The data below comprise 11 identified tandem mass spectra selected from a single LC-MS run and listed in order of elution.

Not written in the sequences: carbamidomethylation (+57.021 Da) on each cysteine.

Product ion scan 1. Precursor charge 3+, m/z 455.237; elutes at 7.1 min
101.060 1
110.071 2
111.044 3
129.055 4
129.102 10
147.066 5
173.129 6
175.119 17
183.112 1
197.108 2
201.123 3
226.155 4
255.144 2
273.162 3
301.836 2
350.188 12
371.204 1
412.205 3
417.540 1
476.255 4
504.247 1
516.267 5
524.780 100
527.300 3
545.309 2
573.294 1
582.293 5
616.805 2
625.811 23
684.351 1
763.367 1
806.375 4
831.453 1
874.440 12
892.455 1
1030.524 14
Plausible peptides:
* ISDPKYDRVDR - 99%
Labelled peaks:
- 524.780: y(8) 2+
- 625.811: y(10) 2+
- 175.119: y(1)
- 350.188: y(8) 3+
- 173.129: a(2)
- 516.267: y(8)-NH3 2+
- 582.293: y(9) 2+
- 476.255: y(7) 2+
- 226.155: PK internal
- 806.375: y(6)-NH3
- 527.300: y(4)-H2O
- 273.162: y(4) 2+
- 412.205: y(6) 2+
- 201.123: b(2)
- 616.805: y(10)-H2O 2+
- 545.309: y(4)
- 371.204: y(3)-H2O
- 417.540: y(10) 3+
- 504.247: DPKY internal
- 573.294: y(9)-H2O 2+
- 183.112: b(2)-H2O

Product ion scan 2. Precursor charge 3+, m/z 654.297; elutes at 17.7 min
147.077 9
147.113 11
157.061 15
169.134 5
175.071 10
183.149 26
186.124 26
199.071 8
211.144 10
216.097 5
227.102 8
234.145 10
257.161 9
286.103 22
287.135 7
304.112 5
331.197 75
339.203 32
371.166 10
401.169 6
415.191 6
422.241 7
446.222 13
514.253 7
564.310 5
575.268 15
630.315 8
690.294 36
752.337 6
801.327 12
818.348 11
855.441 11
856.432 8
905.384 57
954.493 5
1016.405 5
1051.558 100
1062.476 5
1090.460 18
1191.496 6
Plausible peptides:
* SSEPIQGATGQSQDEDPSK - 99%
Labelled peaks:
- 331.197: y(3)
- 905.384: y(8)
- 690.294: y(6)
- 339.203: PIQ internal
- 183.149: PI-CO internal
- 286.103: b(3)-H2O
- 1090.460: y(10)
- 157.061: b(2)-H2O
- 575.268: y(5)
- 446.222: y(4)
- 801.327: y(7)-NH3
- 147.113: y(1)
- 818.348: y(7)
- 211.144: PI internal
- 175.071: b(2)
- 234.145: y(2)
- 147.077: a(2)
- 227.102: EP internal
- 514.253: b(5)
- 287.135: TGQ internal
- 401.169: b(4)
- 1191.496: y(11)
- 216.097: QS internal
- 304.112: b(3)
- 1016.405: y(9)-NH3

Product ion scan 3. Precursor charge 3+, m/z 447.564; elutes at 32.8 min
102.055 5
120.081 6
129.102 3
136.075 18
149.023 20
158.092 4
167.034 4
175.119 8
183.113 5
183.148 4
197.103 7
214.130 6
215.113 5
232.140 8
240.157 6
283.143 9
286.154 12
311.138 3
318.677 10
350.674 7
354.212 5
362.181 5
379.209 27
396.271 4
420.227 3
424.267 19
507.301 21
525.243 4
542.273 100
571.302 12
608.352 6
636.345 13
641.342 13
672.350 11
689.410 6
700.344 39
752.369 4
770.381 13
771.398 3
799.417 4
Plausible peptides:
* GRPLM(ox)EVYFGR - 99%
Labelled peaks:
- 542.273: y(4)
- 700.344: b(6)
- 379.209: y(3)
- 507.301: b(5)-CH4SO
- 424.267: b(4)
- 136.075: imm. Y
- 641.342: y(5)
- 636.345: b(6)-CH4SO
- 770.381: y(6)
- 286.154: b(5) 2+
- 571.302: b(5)
- 672.350: a(6)
- 283.143: YF-CO internal
- 232.140: y(2)
- 175.119: y(1)
- 197.103: b(2)-NH3
- 350.674: b(6) 2+
- 214.130: b(2)
- 120.081: imm. F
- 362.181: y(3)-NH3
- 102.055: imm. E
- 215.113: y(2)-NH3
- 158.092: y(1)-NH3
- 799.417: b(7)
- 525.243: y(4)-NH3
- 396.271: a(4)
- 752.369: y(6)-H2O
- 311.138: YF internal

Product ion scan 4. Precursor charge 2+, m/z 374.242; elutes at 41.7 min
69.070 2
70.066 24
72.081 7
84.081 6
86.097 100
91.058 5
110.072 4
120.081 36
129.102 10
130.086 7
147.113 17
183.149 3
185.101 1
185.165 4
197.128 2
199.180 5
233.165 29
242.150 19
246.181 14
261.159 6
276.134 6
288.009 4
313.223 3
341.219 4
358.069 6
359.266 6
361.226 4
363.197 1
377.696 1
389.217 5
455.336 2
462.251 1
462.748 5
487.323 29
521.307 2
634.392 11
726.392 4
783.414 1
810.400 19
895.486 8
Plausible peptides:
* LFGALVK - 99%
Labelled peaks:
- 86.097: imm. L/I
- 120.081: imm. F
- 233.165: a(2)
- 487.323: y(5)
- 242.150: GAL internal
- 147.113: y(1)
- 246.181: y(2)
- 634.392: y(6)
- 129.102: y(1)-H2O
- 130.086: y(1)-NH3
- 72.081: imm. V
- 359.266: y(3)
- 84.081: imm. K-NH3
- 276.134: FGA internal
- 261.159: b(2)
- 389.217: b(4)
- 341.219: GALV internal
- 361.226: a(4)

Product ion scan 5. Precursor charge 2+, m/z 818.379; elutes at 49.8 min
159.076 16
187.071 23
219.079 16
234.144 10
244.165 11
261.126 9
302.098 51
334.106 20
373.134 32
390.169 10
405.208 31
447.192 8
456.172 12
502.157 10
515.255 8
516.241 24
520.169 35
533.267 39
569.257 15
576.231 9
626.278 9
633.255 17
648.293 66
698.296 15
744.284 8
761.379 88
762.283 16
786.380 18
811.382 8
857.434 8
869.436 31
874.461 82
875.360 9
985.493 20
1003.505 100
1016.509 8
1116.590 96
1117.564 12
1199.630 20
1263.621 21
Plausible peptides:
* DADAM(ox)LEIIDQGNSK - 99%
Labelled peaks:
- 1003.505: y(9)
- 1116.590: y(10)
- 761.379: y(7)
- 874.461: y(8)
- 648.293: y(6)
- 302.098: b(3)
- 533.267: y(5)
- 520.169: b(5)
- 373.134: b(4)
- 405.208: y(4)
- 516.241: y(5)-NH3
- 187.071: b(2)
- 1263.621: y(11)
- 985.493: y(9)-H2O
- 334.106: DAM(ox) internal
- 1199.630: y(11)-CH4SO
- 786.380: precursor-CH4SO 2+
- 633.255: b(6)
- 219.079: AM(ox) internal
- 159.076: a(2)
- 698.296: b(7)-CH4SO
- 569.257: b(6)-CH4SO
- 456.172: b(5)-CH4SO
- 234.144: y(2)
- 502.157: b(5)-H2O
- 390.169: M(ox)LE internal
- 261.126: M(ox)L internal
- 811.382: b(8)-CH4SO
- 447.192: DAM(ox)L internal
- 744.284: b(7)-H2O
- 515.255: y(5)-H2O
- 857.434: y(8)-NH3

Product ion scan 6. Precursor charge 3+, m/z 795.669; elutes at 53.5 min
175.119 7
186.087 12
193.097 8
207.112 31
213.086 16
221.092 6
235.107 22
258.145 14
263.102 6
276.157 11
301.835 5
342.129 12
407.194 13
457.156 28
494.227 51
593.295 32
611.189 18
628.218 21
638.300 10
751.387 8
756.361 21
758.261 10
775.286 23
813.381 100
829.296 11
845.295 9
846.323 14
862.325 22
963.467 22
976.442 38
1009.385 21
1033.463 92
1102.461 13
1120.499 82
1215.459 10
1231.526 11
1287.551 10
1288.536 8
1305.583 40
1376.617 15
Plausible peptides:
* YAPDEDGNFAGQSGYGYVSMEK - 99%
Labelled peaks:
- 813.381: y(7)
- 1033.463: y(9)
- 1120.499: y(10)
- 494.227: y(4)
- 1305.583: y(12)
- 976.442: y(8)
- 593.295: y(5)
- 207.112: a(2)
- 457.156: PDED internal
- 862.325: b(8)
- 235.107: b(2)
- 1009.385: b(9)
- 756.361: y(6)
- 628.218: PDEDGN internal
- 213.086: PD internal
- 1376.617: y(13)
- 258.145: y(2)-H2O
- 407.194: y(3)
- 1102.461: y(21)-H2O 2+
- 186.087: GQ internal
- 342.129: PDE internal
- 1231.526: y(11)-NH3
- 276.157: y(2)
- 1287.551: y(12)-H2O
- 845.295: b(8)-NH3
- 1288.536: y(12)-NH3
- 193.097: GY-CO internal
- 221.092: GY internal

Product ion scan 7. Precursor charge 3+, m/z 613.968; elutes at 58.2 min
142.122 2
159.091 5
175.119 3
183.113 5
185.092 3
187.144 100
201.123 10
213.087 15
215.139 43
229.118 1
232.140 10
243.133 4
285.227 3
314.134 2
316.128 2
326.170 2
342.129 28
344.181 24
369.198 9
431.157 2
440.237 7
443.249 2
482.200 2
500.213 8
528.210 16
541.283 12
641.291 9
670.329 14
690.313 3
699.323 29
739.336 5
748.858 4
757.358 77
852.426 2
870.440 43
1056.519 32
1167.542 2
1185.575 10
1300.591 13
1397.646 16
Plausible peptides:
* TLEVPDEWLSETAHGR - 99%
Labelled peaks:
- 187.144: a(2)
- 757.358: y(7)
- 870.440: y(8)
- 215.139: b(2)
- 1056.519: y(9)
- 699.323: y(12) 2+
- 342.129: PDE internal
- 344.181: b(3)
- 1397.646: y(12)
- 528.210: PDEW internal
- 213.087: PD internal
- 670.329: y(6)
- 1300.591: y(11)
- 541.283: y(5)
- 232.140: y(2)
- 201.123: LS internal
- 641.291: PDEWL internal
- 369.198: y(3)
- 440.237: y(4)
- 159.091: imm. W
- 183.113: LS-H2O internal
- 748.858: y(13) 2+
- 243.133: LE internal
- 185.092: PD-CO internal
- 690.313: y(12)-H2O 2+
- 175.119: y(1)
- 852.426: y(8)-H2O
- 431.157: DEW internal
- 443.249: b(4)
- 316.128: EW internal
- 1167.542: y(10)-H2O
- 326.170: b(3)-H2O
- 229.118: EV internal

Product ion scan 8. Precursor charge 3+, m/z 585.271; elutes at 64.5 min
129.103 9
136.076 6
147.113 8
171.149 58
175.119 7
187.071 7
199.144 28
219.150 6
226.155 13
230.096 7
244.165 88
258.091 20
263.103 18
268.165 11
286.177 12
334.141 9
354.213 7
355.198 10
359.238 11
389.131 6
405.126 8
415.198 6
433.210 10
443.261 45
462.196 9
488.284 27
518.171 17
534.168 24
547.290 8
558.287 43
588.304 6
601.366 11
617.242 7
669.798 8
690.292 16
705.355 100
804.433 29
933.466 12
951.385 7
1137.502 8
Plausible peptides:
* VVSM(ox)PCMEVFDAQPK - 98%
Labelled peaks:
- 705.355: y(6)
- 244.165: y(2)
- 171.149: a(2)
- 443.261: y(4)
- 558.287: y(5)
- 199.144: b(2)
- 258.091: PC internal
- 263.103: FD internal
- 518.171: PCME internal
- 690.292: b(6)
- 226.155: y(2)-H2O
- 286.177: b(3)
- 933.466: y(8)
- 268.165: b(3)-H2O
- 355.198: y(3)-NH3
- 433.210: b(4)
- 129.103: y(1)-H2O
- 462.196: FDAQ internal
- 334.141: VSM(ox) internal
- 405.126: M(ox)PC internal
- 147.113: y(1)
- 354.213: y(3)-H2O
- 187.071: DA internal
- 617.242: PCMEV internal
- 230.096: PC-CO internal
- 389.131: PCM internal
- 415.198: b(4)-H2O

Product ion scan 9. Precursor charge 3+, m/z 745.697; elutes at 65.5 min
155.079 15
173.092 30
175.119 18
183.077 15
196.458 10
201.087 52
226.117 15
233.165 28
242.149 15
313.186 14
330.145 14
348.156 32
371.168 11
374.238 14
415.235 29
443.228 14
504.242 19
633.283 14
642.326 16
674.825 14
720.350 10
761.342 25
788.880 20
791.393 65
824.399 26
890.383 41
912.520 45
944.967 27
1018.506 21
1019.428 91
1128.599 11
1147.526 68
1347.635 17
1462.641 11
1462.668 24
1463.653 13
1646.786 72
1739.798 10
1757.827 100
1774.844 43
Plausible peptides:
* EAFIQALDSLKEEQEEAER - 99%
Labelled peaks:
- 1757.827: y(15)-NH3
- 1019.428: y(8)
- 1646.786: y(14)
- 1147.526: y(9)
- 201.087: b(2)
- 1774.844: y(15)
- 890.383: y(7)
- 348.156: b(3)
- 173.092: a(2)
- 761.342: y(6)
- 1462.668: y(12)
- 504.242: y(4)
- 175.119: y(1)
- 1347.635: y(11)
- 642.326: b(6)-H2O
- 183.077: b(2)-H2O
- 242.149: IQ internal
- 633.283: y(5)
- 443.228: b(4)-H2O
- 330.145: b(3)-H2O
- 313.186: IQA internal

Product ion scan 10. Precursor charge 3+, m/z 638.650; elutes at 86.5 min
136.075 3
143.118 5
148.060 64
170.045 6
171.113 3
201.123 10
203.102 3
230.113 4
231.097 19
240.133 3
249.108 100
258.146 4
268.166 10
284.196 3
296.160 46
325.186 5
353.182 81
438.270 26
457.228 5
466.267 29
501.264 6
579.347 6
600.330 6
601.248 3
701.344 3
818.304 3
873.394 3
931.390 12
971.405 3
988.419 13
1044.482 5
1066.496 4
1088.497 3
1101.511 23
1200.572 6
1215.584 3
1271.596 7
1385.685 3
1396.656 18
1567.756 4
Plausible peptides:
* (pyro)-QALGLLDDQEKSDLGVTE - 90%
Labelled peaks:
- 249.108: y(2)
- 353.182: b(4)
- 148.060: y(1)
- 296.160: b(3)
- 466.267: b(5)
- 438.270: a(5)
- 231.097: y(2)-H2O
- 1396.656: b(13)
- 268.166: a(3)
- 201.123: VT internal
- 579.347: b(6)
- 143.118: LG-CO internal
- 457.228: LLDD internal
- 325.186: a(4)
- 258.146: EK internal
- 1066.496: b(10)
- 284.196: LGL internal
- 240.133: EK-H2O internal
- 171.113: LG internal

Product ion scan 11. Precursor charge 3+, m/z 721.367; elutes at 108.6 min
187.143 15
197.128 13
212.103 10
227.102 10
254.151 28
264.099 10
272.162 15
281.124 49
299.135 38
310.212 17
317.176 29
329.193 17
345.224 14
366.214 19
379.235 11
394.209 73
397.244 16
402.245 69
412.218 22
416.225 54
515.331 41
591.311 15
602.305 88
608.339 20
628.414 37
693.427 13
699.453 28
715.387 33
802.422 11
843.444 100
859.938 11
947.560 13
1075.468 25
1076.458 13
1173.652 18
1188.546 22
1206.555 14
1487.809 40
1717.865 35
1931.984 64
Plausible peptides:
* ETTLDDFRDLIGALWSPGR - 99%
Labelled peaks:
- 843.444: y(8)
- 602.305: y(5)
- 1931.984: y(17)
- 416.225: y(4)
- 1487.809: y(13)
- 1717.865: y(15)
- 715.387: y(6)
- 1075.468: b(9)-H2O
- 1188.546: b(10)-H2O
- 329.193: y(3)
- 1206.555: b(10)
- 1076.458: b(9)-NH3

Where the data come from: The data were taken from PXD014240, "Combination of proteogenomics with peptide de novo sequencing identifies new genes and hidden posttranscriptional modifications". This one is from Sordaria macrospora. Sample conditions: strain: R19027 (wild type); genotype: wild type; genome: PRJNA391581; material: mycelium; time: 7 days; medium: BMM liquid medium; method: trypsin digestion, pH 8. The peptides come from proteins digested with trypsin.